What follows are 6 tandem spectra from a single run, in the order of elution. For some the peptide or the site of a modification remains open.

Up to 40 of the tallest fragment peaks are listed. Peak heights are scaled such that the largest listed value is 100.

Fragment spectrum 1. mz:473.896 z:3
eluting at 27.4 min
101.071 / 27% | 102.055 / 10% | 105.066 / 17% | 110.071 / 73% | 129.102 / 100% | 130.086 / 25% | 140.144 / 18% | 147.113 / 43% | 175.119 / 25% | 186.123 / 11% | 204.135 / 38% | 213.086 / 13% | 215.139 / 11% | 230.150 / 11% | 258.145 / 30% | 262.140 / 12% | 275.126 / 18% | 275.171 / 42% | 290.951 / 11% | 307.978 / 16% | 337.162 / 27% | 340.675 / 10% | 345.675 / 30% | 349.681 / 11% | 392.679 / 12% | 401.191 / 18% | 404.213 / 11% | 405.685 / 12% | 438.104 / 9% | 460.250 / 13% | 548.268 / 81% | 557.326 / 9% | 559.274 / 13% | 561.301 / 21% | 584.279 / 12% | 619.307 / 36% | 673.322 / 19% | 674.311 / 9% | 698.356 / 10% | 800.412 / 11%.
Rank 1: GVHHGANQAGSEAGK
Match confidence: 0.99
Protein: Suprabasin (SBSN, Q6UWP8); Residues: 137-151; Stretches of unproven order: G1-A6, G10-S11
Ion assignments:
101.071 / 27% <imm(Q)> | 102.055 / 10% <imm(E)> | 105.066 / 17% <unassigned> | 110.071 / 73% <imm(H)> | 129.102 / 100% <a2> | 130.086 / 25% <y1-NH3> | 140.144 / 18% <unassigned> | 147.113 / 43% <y1> | 175.119 / 25% <unassigned> | 186.123 / 11% <y2-H2O> | 204.135 / 38% <y2> | 213.086 / 13% <unassigned> | 215.139 / 11% <unassigned> | 230.150 / 11% <unassigned> | 258.145 / 30% <y3-NH3> | 262.140 / 12% <unassigned> | 275.126 / 18% <internal HH> | 275.171 / 42% <y3> | 290.951 / 11% <unassigned> | 307.978 / 16% <unassigned> | 337.162 / 27% <b7^2+> | 340.675 / 10% <unassigned> | 345.675 / 30% <unassigned> | 349.681 / 11% <unassigned> | 392.679 / 12% <b8-NH3^2+> | 401.191 / 18% <b8^2+> | 404.213 / 11% <y4> | 405.685 / 12% <unassigned> | 438.104 / 9% <unassigned> | 460.250 / 13% <unassigned> | 548.268 / 81% <y6> | 557.326 / 9% <unassigned> | 559.274 / 13% <b6> | 561.301 / 21% <unassigned> | 584.279 / 12% <unassigned> | 619.307 / 36% <y7> | 673.322 / 19% <b7> | 674.311 / 9% <unassigned> | 698.356 / 10% <unassigned> | 800.412 / 11% <unassigned>.

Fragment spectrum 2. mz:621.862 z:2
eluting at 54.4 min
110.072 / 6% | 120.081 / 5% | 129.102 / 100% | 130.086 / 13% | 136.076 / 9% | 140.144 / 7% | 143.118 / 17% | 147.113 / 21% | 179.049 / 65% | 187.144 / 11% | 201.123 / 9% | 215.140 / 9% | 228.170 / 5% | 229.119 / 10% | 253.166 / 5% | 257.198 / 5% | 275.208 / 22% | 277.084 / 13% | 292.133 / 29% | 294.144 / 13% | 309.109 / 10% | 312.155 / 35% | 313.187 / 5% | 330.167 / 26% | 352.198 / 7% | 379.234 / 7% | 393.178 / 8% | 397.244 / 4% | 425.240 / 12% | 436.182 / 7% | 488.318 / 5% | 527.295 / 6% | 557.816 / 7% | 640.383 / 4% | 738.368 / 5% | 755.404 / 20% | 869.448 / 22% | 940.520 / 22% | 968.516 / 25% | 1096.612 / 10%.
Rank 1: LRAE[+57.0215]IDNVKK
Match confidence: 0.45
Not ruled out: [+57.0215]-LRAEIDNVKK, 0.15; something else, 0.40
The peaks do not settle the modification site.
Ion assignments (top candidate):
110.072 / 6% <unassigned> | 120.081 / 5% <unassigned> | 129.102 / 100% <y1-H2O> | 130.086 / 13% <y1-NH3> | 136.076 / 9% <unassigned> | 140.144 / 7% <unassigned> | 143.118 / 17% <unassigned> | 147.113 / 21% <y1> | 179.049 / 65% <unassigned> | 187.144 / 11% <unassigned> | 201.123 / 9% <unassigned> | 215.140 / 9% <unassigned> | 228.170 / 5% <unassigned> | 229.119 / 10% <unassigned> | 253.166 / 5% <b2-NH3> | 257.198 / 5% <y2-H2O> | 275.208 / 22% <y2> | 277.084 / 13% <unassigned> | 292.133 / 29% <unassigned> | 294.144 / 13% <unassigned> | 309.109 / 10% <unassigned> | 312.155 / 35% <unassigned> | 313.187 / 5% <unassigned> | 330.167 / 26% <unassigned> | 352.198 / 7% <unassigned> | 379.234 / 7% <unassigned> | 393.178 / 8% <unassigned> | 397.244 / 4% <unassigned> | 425.240 / 12% <unassigned> | 436.182 / 7% <unassigned> | 488.318 / 5% <y4> | 527.295 / 6% <b4> | 557.816 / 7% <unassigned> | 640.383 / 4% <b5> | 738.368 / 5% <unassigned> | 755.404 / 20% <b6> | 869.448 / 22% <b7> | 940.520 / 22% <a8> | 968.516 / 25% <b8> | 1096.612 / 10% <b9>.

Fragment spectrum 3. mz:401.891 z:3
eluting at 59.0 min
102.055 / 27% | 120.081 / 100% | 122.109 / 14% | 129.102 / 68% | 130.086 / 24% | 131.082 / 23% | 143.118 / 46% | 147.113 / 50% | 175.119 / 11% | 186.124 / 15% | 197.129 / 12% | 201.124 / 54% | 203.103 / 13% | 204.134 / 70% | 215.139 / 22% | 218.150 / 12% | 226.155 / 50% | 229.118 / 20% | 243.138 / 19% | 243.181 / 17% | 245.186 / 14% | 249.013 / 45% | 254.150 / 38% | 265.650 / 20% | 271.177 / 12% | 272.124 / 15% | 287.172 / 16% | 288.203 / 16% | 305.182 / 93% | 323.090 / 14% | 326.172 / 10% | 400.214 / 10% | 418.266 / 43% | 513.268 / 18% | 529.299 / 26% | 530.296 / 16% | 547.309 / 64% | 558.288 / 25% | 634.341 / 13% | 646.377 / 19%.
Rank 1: [+57.0215]-TKDGVVEITGK
Match confidence: 0.45
Not ruled out: TK[+57.0215]DGVVEITGK, 0.20; TKD[+57.0215]GVVEITGK, 0.05; something else, 0.30
The peaks do not settle the modification site.
Ion assignments (top candidate):
102.055 / 27% <imm(E)> | 120.081 / 100% <unassigned> | 122.109 / 14% <unassigned> | 129.102 / 68% <y1-H2O> | 130.086 / 24% <y1-NH3> | 131.082 / 23% <a1> | 143.118 / 46% <unassigned> | 147.113 / 50% <y1> | 175.119 / 11% <unassigned> | 186.124 / 15% <y2-H2O> | 197.129 / 12% <internal IT-H2O> | 201.124 / 54% <y4-NH3^2+> | 203.103 / 13% <unassigned> | 204.134 / 70% <y2> | 215.139 / 22% <internal IT> | 218.150 / 12% <unassigned> | 226.155 / 50% <unassigned> | 229.118 / 20% <internal VE> | 243.138 / 19% <unassigned> | 243.181 / 17% <unassigned> | 245.186 / 14% <unassigned> | 249.013 / 45% <unassigned> | 254.150 / 38% <unassigned> | 265.650 / 20% <unassigned> | 271.177 / 12% <unassigned> | 272.124 / 15% <internal DGV> | 287.172 / 16% <b2> | 288.203 / 16% <unassigned> | 305.182 / 93% <y3> | 323.090 / 14% <unassigned> | 326.172 / 10% <unassigned> | 400.214 / 10% <unassigned> | 418.266 / 43% <y4> | 513.268 / 18% <unassigned> | 529.299 / 26% <y5-H2O> | 530.296 / 16% <a5> | 547.309 / 64% <y5> | 558.288 / 25% <b5> | 634.341 / 13% <unassigned> | 646.377 / 19% <y6>.

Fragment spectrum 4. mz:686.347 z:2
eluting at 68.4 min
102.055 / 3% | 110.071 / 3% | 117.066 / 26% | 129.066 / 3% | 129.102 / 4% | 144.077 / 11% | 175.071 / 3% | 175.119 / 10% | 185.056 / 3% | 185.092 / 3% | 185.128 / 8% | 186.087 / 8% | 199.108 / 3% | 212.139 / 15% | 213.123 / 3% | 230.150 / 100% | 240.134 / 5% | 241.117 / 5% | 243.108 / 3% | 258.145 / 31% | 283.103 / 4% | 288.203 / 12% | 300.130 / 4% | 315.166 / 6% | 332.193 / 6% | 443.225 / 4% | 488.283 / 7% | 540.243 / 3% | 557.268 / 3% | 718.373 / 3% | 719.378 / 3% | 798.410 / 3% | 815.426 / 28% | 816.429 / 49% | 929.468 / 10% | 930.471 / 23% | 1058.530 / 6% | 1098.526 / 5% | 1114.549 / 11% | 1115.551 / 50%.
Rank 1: [+57.0215]-SLGQNPTEAELR
Match confidence: 0.70
Not ruled out: something else, 0.30
Ion assignments:
102.055 / 3% <imm(E)> | 110.071 / 3% <unassigned> | 117.066 / 26% <a1> | 129.066 / 3% <unassigned> | 129.102 / 4% <unassigned> | 144.077 / 11% <unassigned> | 175.071 / 3% <unassigned> | 175.119 / 10% <y1> | 185.056 / 3% <unassigned> | 185.092 / 3% <unassigned> | 185.128 / 8% <unassigned> | 186.087 / 8% <internal GQ> | 199.108 / 3% <internal PT> | 212.139 / 15% <unassigned> | 213.123 / 3% <unassigned> | 230.150 / 100% <a2> | 240.134 / 5% <b2-H2O> | 241.117 / 5% <unassigned> | 243.108 / 3% <internal QN> | 258.145 / 31% <b2> | 283.103 / 4% <unassigned> | 288.203 / 12% <y2> | 300.130 / 4% <internal GQN> | 315.166 / 6% <b3> | 332.193 / 6% <unassigned> | 443.225 / 4% <b4> | 488.283 / 7% <y4> | 540.243 / 3% <b5-NH3> | 557.268 / 3% <b5> | 718.373 / 3% <y6> | 719.378 / 3% <unassigned> | 798.410 / 3% <unassigned> | 815.426 / 28% <y7> | 816.429 / 49% <unassigned> | 929.468 / 10% <y8> | 930.471 / 23% <unassigned> | 1058.530 / 6% <unassigned> | 1098.526 / 5% <unassigned> | 1114.549 / 11% <y10> | 1115.551 / 50% <unassigned>.

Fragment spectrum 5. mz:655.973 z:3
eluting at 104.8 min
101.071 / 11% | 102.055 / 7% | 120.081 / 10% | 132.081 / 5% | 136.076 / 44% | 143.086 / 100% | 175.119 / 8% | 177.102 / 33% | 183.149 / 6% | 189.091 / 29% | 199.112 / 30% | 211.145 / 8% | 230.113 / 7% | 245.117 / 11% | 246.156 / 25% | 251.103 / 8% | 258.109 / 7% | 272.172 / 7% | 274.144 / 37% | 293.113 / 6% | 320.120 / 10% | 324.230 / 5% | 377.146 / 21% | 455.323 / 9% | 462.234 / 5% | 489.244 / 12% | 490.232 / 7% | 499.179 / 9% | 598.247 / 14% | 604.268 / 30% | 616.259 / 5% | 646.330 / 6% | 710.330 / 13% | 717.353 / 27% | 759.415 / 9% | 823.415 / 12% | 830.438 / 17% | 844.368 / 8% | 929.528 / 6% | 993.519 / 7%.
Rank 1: [+57.0215]-AEDGSVIDYELIDQDAR
Match confidence: 0.60
Not ruled out: AE[+57.0215]DGSVIDYELIDQDAR, 0.10; something else, 0.30
The peaks do not settle the modification site.
Ion assignments (top candidate):
101.071 / 11% <a1> | 102.055 / 7% <imm(E)> | 120.081 / 10% <unassigned> | 132.081 / 5% <unassigned> | 136.076 / 44% <imm(Y)> | 143.086 / 100% <unassigned> | 175.119 / 8% <y1> | 177.102 / 33% <unassigned> | 183.149 / 6% <unassigned> | 189.091 / 29% <unassigned> | 199.112 / 30% <unassigned> | 211.145 / 8% <unassigned> | 230.113 / 7% <a2> | 245.117 / 11% <unassigned> | 246.156 / 25% <y2> | 251.103 / 8% <unassigned> | 258.109 / 7% <b2> | 272.172 / 7% <unassigned> | 274.144 / 37% <unassigned> | 293.113 / 6% <unassigned> | 320.120 / 10% <unassigned> | 324.230 / 5% <unassigned> | 377.146 / 21% <unassigned> | 455.323 / 9% <unassigned> | 462.234 / 5% <unassigned> | 489.244 / 12% <y4> | 490.232 / 7% <unassigned> | 499.179 / 9% <b5-H2O> | 598.247 / 14% <b6-H2O> | 604.268 / 30% <y5> | 616.259 / 5% <b6> | 646.330 / 6% <unassigned> | 710.330 / 13% <unassigned> | 717.353 / 27% <y6> | 759.415 / 9% <unassigned> | 823.415 / 12% <unassigned> | 830.438 / 17% <y7> | 844.368 / 8% <b8> | 929.528 / 6% <unassigned> | 993.519 / 7% <unassigned>.

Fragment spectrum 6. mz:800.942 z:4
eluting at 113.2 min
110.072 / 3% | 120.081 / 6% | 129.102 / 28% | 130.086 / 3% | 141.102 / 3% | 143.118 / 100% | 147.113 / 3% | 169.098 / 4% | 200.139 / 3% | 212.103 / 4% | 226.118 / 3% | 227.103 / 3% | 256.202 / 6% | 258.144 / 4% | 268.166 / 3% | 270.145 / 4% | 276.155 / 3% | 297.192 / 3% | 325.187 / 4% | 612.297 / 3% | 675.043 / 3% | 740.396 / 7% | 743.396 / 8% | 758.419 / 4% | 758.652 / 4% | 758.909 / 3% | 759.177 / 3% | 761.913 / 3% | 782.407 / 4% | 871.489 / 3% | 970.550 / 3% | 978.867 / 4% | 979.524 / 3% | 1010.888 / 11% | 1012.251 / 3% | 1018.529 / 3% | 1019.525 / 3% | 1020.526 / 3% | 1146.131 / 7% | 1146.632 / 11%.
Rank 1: [+57.0215]-IPGGLSEAKPATPEIQEIVDKVKPQLEEK
Match confidence: 0.25
Not ruled out: IPGGLSE[+57.0215]AKPATPEIQEIVDKVKPQLEEK, 0.05; something else, 0.70
The peaks do not settle the modification site.
Ion assignments (top candidate):
110.072 / 3% <unassigned> | 120.081 / 6% <unassigned> | 129.102 / 28% <y1-H2O> | 130.086 / 3% <y1-NH3> | 141.102 / 3% <internal PA-CO> | 143.118 / 100% <a1> | 147.113 / 3% <y1> | 169.098 / 4% <internal PA> | 200.139 / 3% <internal AK> | 212.103 / 4% <internal PGG> | 226.118 / 3% <internal PQ> | 227.103 / 3% <internal PE> | 256.202 / 6% <unassigned> | 258.144 / 4% <y2-H2O> | 268.166 / 3% <b2> | 270.145 / 4% <internal PAT> | 276.155 / 3% <y2> | 297.192 / 3% <a3> | 325.187 / 4% <b3> | 612.297 / 3% <unassigned> | 675.043 / 3% <unassigned> | 740.396 / 7% <unassigned> | 743.396 / 8% <y6> | 758.419 / 4% <y28^4+> | 758.652 / 4% <unassigned> | 758.909 / 3% <unassigned> | 759.177 / 3% <unassigned> | 761.913 / 3% <unassigned> | 782.407 / 4% <b8> | 871.489 / 3% <y7> | 970.550 / 3% <y8> | 978.867 / 4% <unassigned> | 979.524 / 3% <unassigned> | 1010.888 / 11% <y28^3+> | 1012.251 / 3% <unassigned> | 1018.529 / 3% <unassigned> | 1019.525 / 3% <unassigned> | 1020.526 / 3% <unassigned> | 1146.131 / 7% <y20^2+> | 1146.632 / 11% <y20^2+ isotope>.

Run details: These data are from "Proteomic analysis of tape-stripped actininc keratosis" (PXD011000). Sample source (organism): Homo sapiens. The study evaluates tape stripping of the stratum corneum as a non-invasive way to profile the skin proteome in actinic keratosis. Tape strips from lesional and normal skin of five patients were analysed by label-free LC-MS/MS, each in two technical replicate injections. Sample conditions: material: skin stratum corneum (tape strip); clinical group: actinic keratosis lesion. Cleaved with trypsin. Instrument: Q Exactive, HCD.